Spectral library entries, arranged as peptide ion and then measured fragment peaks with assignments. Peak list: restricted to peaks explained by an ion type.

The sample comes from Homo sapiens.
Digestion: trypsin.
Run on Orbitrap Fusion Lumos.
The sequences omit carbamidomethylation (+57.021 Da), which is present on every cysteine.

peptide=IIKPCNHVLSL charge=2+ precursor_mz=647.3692
  (199.180,0.91) (a2)
  (201.123,0.21) (y2-H2O)
  (219.133,0.30) (y2)
  (227.175,0.25) (b2)
  (372.134,0.07) (internal-PCN)
  (432.231,0.48) (b7 2+)
  (481.766,0.28) (b8 2+)
  (509.193,0.31) (internal-PCNH)
  (525.286,0.05) (y9-H2O 2+)
  (525.783,0.05) (y9-H2O 2+ isotope)
  (534.285,0.18) (y9 2+)
  (538.308,0.12) (b9 2+)
  (568.340,0.08) (y5)
  (590.822,0.08) (y10 2+)
  (608.261,0.58) (internal-PCNHV)
  (682.389,0.06) (y6)
  (721.346,0.43) (internal-PCNHVL)
  (842.426,0.08) (y7)
  (863.454,0.31) (b7)
  (921.454,0.09) (y8-H2O)
  (922.449,0.09) (y8-NH3)
  (939.470,1.00) (y8)
  (962.516,0.15) (b8)
  (1049.565,0.07) (y9-H2O)
  (1050.540,0.07) (y9-NH3)
  (1067.563,0.45) (y9)
  (1180.635,0.05) (y10)
Match confidence: 0.99